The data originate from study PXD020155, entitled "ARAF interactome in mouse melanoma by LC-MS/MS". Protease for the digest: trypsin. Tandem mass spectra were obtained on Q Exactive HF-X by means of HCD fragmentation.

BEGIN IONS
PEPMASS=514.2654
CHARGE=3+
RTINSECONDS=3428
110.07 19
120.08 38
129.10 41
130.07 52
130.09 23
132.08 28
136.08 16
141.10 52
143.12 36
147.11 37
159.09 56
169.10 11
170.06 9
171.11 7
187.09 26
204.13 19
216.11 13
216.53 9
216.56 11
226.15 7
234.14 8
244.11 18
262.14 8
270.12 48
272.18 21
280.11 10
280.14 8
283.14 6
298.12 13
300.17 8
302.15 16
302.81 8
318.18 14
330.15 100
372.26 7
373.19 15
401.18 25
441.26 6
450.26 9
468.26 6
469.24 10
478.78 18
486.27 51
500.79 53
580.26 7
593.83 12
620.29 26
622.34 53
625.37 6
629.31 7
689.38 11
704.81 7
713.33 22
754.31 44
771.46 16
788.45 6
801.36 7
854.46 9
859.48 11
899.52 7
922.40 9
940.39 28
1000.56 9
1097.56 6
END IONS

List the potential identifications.
[-17.0265]-QWGWTQGRWPKK
P(correct): 99%

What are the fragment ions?
147.11 -> y1, 372.26 -> y3, 771.46 -> y6, 899.52 -> y7, 450.26 -> y7²⁺, 500.79 -> y8²⁺, 593.83 -> y9²⁺, 622.34 -> y10²⁺, 298.12 -> b2, 129.10 -> y1-H2O, 130.09 -> y1-NH3, 280.11 -> b2-H2O, 270.12 -> a2, 159.09 -> immonium W

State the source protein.
Large ribosomal subunit protein uL22 (Rpl17, Q9CPR4), residues 75 to 86.

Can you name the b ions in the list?
b2.